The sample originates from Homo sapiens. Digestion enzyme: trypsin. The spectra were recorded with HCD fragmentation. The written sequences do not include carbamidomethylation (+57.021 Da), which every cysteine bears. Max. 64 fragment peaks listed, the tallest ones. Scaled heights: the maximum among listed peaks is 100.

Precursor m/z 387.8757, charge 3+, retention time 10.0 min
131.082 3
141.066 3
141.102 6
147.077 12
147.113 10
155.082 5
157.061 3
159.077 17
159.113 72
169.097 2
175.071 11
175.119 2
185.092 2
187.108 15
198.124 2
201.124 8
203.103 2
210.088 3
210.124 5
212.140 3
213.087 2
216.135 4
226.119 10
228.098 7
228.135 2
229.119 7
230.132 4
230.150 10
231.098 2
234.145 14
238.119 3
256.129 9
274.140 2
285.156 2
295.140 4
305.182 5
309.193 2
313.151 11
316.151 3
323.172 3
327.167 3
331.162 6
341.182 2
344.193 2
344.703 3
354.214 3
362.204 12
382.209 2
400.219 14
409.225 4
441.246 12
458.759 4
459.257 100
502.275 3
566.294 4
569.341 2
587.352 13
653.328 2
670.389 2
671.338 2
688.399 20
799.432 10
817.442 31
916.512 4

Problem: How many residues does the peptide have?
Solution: 12 residues in total.

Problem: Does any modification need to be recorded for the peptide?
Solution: No, nothing to report.

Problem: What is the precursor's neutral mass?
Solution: Applying (m/z − 1.00728) × 3 yields 1160.605 Da.

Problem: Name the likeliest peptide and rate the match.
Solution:
  ASSVETKPGASK [99%]

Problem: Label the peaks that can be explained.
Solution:
y1+: 147.113
y2+: 234.145
y3+: 305.182
y4+: 362.204
y5+: 459.257
y5++: 230.132
y6+: 587.352
y7+: 688.399
y7++: 344.703
y8+: 817.442
y8++: 409.225
y9+: 916.512
y9++: 458.759
y10++: 502.275
b2+: 159.077
y2-H2O+: 216.135
y4-H2O+: 344.193
y5-H2O+: 441.246
y6-H2O+: 569.341
y7-H2O+: 670.389
y8-H2O+: 799.432
y8-H2O++: 400.219
b2-H2O+: 141.066
b3-H2O+: 228.098
b4-H2O+: 327.167
a2+: 131.082
SS-CO internal: 147.077
PG internal: 155.082
SS-H2O internal: 157.061
SV-CO internal: 159.113
SV-H2O internal: 169.097
SS internal: 175.071
SV internal: 187.108
VE-CO internal: 201.124
ET-CO internal: 203.103
TK-H2O internal: 212.140
ET-H2O internal: 213.087
PGA internal: 226.119
VE internal: 229.119
TK internal: 230.150
ET internal: 231.098
SSV-H2O internal: 256.129
SSV internal: 274.140
PGAS internal: 313.151
SVE internal: 316.151
KPGA internal: 354.214

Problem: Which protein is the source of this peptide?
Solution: Histone H1.1 (H1-1, Q02539), residues 114 to 125.